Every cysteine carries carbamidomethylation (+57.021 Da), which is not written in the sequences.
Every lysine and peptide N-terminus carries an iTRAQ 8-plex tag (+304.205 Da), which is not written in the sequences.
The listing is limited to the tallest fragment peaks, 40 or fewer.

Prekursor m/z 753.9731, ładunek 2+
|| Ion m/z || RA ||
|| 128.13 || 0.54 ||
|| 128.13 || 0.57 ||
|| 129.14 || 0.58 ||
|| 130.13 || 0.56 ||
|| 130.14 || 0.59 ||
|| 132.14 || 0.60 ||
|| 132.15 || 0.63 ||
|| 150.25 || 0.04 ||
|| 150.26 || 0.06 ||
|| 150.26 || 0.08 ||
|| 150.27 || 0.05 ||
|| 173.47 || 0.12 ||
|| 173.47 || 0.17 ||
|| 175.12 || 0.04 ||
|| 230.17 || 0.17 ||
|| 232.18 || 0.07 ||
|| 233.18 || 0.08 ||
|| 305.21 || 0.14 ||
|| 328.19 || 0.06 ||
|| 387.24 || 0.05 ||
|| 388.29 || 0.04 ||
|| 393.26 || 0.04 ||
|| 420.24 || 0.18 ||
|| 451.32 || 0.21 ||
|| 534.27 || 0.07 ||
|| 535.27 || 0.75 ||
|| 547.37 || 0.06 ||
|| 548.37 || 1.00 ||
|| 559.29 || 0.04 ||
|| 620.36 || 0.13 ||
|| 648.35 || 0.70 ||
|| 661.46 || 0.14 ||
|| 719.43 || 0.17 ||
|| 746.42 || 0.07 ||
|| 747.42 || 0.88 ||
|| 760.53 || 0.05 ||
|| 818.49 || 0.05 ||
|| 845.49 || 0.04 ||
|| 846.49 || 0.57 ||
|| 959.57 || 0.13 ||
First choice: DDLVVLPK
Confidence: 0.99
Elemental formula: C55[13C]14H119N15[15N]2O19
Monoisotopic mass: 1505.9279 Da
Matched intensity: 49%
Cleavages seen: 7 of 7
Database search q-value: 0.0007
Protein: 60S ribosomal export protein NMD3 (NMD3, P38861)
Assignments: 305.21 [whole tag] | 328.19 [internal DLV] | 420.24 [b1] | 451.32 [y1] | 535.27 [b2] | 548.37 [y2] | 620.36 [a3] | 648.35 [b3] | 661.46 [y3] | 719.43 [a4] | 747.42 [b4] | 760.53 [y4] | 818.49 [a5] | 846.49 [b5] | 959.57 [b6]

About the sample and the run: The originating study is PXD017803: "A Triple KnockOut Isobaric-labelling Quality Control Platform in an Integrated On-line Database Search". The sample was sourced from Saccharomyces cerevisiae. Digestion was done with trypsin. Ions fragmented via HCD.